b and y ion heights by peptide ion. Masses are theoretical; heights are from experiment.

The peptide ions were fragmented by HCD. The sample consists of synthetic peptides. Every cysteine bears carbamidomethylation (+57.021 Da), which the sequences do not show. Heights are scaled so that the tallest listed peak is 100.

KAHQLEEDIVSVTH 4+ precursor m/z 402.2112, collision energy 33
<156.077, 100> [y1]
<200.139, 2> [b2]
<222.116, 2> [y4++]
<233.132, 2> [b4++]
<257.124, 47> [y2]
<271.650, 2> [y5++]
<289.674, 3> [b5++]
<337.198, 7> [b3]
<354.195, 12> [b6++]
<356.193, 7> [y3]
<418.717, 9> [b7++]
<443.225, 36> [y4]
<465.257, 5> [b4]
<476.230, 39> [b8++]
<532.772, 1> [b9++]
<542.293, 5> [y5]
<578.341, 3> [b5]
<707.383, 3> [b6]
<836.426, 2> [b7]
<951.453, 13> [b8]

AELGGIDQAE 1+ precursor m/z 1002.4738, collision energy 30
<148.060, 11> [y1]
<201.087, 43> [b2]
<219.098, 11> [y2]
<314.171, 28> [b3]
<347.156, 19> [y3]
<371.193, 12> [b4]
<428.214, 100> [b5]
<462.183, 22> [y4]
<541.298, 37> [b6]
<656.325, 35> [b7]
<689.310, 13> [y7]
<784.384, 34> [b8]
<802.394, 21> [y8]
<855.421, 34> [b9]

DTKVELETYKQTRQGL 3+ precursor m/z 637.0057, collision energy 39
<132.102, 13> [y1]
<173.092, 2> [b3++]
<189.123, 4> [y2]
<217.082, 45> [b2]
<317.182, 4> [y3]
<415.746, 12> [y7++]
<444.245, 16> [b4]
<473.283, 14> [y4]
<497.277, 8> [y8++]
<547.801, 10> [y9++]
<573.288, 10> [b5]
<574.331, 50> [y5]
<604.314, 2> [b10++]
<612.323, 10> [y10++]
<668.343, 5> [b11++]
<668.865, 11> [y11++]
<686.372, 11> [b6]
<702.389, 100> [y6]
<733.386, 9> [y12++]
<782.920, 11> [y13++]
<815.415, 4> [b7]
<830.484, 60> [y7]
<846.968, 3> [y14++]
<916.462, 2> [b8]
<993.548, 26> [y8]
<1094.595, 27> [y9]
<1223.638, 12> [y10]
<1336.722, 4> [y11]

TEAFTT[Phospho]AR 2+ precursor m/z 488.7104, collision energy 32
<175.119, 15> [y1]
<231.098, 100> [b2]
<246.156, 30> [y2]
<302.135, 26> [b3]
<338.147, 5> [y5++]
<427.170, 2> [y3]
<449.203, 2> [b4]
<528.218, 11> [y4]
<675.286, 24> [y5]
<875.366, 1> [y7]

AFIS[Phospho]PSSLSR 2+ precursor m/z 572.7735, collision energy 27
<175.119, 3> [y1]
<219.113, 68> [b2]
<262.151, 6> [y2]
<323.680, 4> [y6++]
<332.197, 9> [b3]
<375.235, 4> [y3]
<407.179, 2> [y7++]
<462.267, 6> [y4]
<463.721, 50> [y8++]
<499.195, 2> [b4]
<537.255, 18> [y9++]
<549.299, 13> [y5]
<646.352, 100> [y6]
<813.350, 62> [y7]
<926.434, 24> [y8]